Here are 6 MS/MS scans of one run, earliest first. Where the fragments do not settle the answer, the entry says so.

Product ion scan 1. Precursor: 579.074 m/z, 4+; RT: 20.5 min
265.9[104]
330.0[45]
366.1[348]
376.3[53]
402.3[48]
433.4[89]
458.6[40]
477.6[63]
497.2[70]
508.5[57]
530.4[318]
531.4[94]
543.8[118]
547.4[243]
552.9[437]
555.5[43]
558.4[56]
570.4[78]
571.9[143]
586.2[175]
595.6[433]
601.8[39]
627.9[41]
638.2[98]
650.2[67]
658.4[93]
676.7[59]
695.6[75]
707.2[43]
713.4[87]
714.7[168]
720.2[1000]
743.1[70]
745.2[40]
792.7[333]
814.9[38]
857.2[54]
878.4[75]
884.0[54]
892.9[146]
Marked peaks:
376.3  y1
433.4  y2
530.4  y3
265.9  y3^2+
658.4  y5
330.0  y5^2+
650.2  y9^2+
714.7  y10^2+
743.1  y11^2+
792.7  y12^2+
586.2  y14^3+
638.2  y15^3+
402.3  b2
558.4  b3
366.1  b5^2+
508.5  b8^2+
552.9  b12^3+
857.2  b13^2+
571.9  b13^3+
892.9  b14^2+
595.6  b14^3+
713.4  b5-NH3
531.4  y3 isotope
Candidate: [TMT6plex]-GDRGDVGEK[TMT6plex]GPEGAPGK[TMT6plex]
Conf.: firm, 99%
Elemental formula: C90[13C]12H168N25[15N]3O32
Matched intensity: 62%
Protein's organism: Homo sapiens
Order not shown by the fragments: G1-D2, G4-D5, K9-E12

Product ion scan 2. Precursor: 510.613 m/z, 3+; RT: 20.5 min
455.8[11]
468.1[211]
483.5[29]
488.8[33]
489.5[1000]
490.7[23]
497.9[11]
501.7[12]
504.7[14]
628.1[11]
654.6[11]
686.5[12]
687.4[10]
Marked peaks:
488.8  b4-H2O^2+
Candidate: [TMT6plex]-K[TMT6plex]MM[Oxidation]EIM[Oxidation]TR
Conf.: tentative, 40%
Close rivals: [TMT6plex]-K[TMT6plex]M[Oxidation]MEIM[Oxidation]TR (tentative, 40%); [TMT6plex]-K[TMT6plex]M[Oxidation]M[Oxidation]EIMTR (speculative, 10%)
Protein's organism: Homo sapiens

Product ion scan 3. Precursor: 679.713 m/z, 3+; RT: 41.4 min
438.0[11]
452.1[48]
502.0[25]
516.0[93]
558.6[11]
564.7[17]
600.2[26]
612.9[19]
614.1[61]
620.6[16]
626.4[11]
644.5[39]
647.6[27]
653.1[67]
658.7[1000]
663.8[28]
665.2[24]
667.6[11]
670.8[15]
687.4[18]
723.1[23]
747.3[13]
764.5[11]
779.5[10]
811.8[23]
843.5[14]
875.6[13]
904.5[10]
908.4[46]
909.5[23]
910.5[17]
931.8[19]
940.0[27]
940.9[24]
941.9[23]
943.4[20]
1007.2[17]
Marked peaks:
516.0  b5^2+
614.1  b7^2+
723.1  b9^2+
Candidate: [TMT6plex]-GEK[TMT6plex]EQPVFAM[Oxidation]TGLR
Conf.: good, 90%
Elemental formula: C84[13C]8H151N21[15N]2O26S
Matched intensity: 9%
Protein's organism: Homo sapiens
Order not shown by the fragments: G1-Q5, P6-V7, F8-A9, M10-R14

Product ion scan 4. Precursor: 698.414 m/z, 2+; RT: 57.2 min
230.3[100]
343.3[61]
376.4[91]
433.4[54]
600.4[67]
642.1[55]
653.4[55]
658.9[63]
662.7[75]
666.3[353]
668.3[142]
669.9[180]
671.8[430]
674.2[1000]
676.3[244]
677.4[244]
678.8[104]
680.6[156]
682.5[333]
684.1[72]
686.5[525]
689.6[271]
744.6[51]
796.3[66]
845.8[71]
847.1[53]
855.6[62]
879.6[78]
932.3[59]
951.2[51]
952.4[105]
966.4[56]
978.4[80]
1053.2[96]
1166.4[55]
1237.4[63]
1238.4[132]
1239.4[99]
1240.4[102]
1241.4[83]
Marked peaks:
376.4  y1
433.4  y2
796.3  y5
966.4  y7
600.4  b4
653.4  b5-H2O
689.6  p-H2O^2+
Candidate: [TMT6plex]-SIGLAYEGK[TMT6plex]
Conf.: good, 90%
Elemental formula: C58[13C]8H108N12[15N]2O18
Matched intensity: 11%
Protein's organism: Homo sapiens
Order not shown by the fragments: S1-I2, G3-L4, A5-E7

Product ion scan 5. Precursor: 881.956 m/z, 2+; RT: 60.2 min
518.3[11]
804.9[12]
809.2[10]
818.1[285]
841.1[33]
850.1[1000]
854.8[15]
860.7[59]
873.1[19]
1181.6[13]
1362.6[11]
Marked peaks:
518.3  b3
Candidate: [TMT6plex]-SSNPM[Oxidation]M[Oxidation]VLQLPER
Conf.: good, 90%
Elemental formula: C71[13C]4H128N19[15N]O24S2
Matched intensity: 1%
Protein's organism: Homo sapiens
Order not shown by the fragments: S1-N3, P4-R13

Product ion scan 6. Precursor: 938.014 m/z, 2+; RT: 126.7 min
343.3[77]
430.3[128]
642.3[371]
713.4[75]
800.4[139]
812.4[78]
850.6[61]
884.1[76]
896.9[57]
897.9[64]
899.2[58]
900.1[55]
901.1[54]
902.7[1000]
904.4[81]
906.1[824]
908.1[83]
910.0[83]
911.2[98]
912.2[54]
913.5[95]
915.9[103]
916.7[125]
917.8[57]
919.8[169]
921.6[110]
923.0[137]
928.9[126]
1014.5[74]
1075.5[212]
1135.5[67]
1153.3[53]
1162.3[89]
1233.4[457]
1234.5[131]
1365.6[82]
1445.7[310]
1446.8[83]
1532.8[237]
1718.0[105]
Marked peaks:
850.6  y7
1075.5  y9
1162.3  y10
1233.4  y11
1445.7  y13
1532.8  y14
343.3  b1
430.3  b2
642.3  b4
713.4  b5
800.4  b6
1365.6  b11
1135.5  b9-H2O
928.9  p-H2O^2+
1234.5  y11 isotope
1446.8  y13 isotope
Candidate: [TMT6plex]-LSPDASPQQLVSTFR
Conf.: firm, 99%
Elemental formula: C80[13C]4H136N21[15N]O26
Matched intensity: 42%
Protein's organism: Homo sapiens
Order not shown by the fragments: P3-D4, P7-Q8, Q9-V11, S12-R15

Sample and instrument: organism=Homo sapiens. Cells and islets lysed, FASP digestion, TMT 11-plex labelling, offline basic pH reversed-phase fractionation into 12 fractions; nanoLC (Accucore C18, 2.5 h gradient) on Orbitrap Fusion with multi-notch SPS-MS3 quantification. Conditions of this sample: run type: fraction series; material: hiPSC-derived pancreatic endocrine cells and adult pancreatic islets (mixed in TMT pool); extract: basic pH reversed-phase peptide fraction. Enzyme: trypsin. Instrument: Orbitrap Fusion; fragmentation: CID. Fragment tolerance: 0.5 m/z.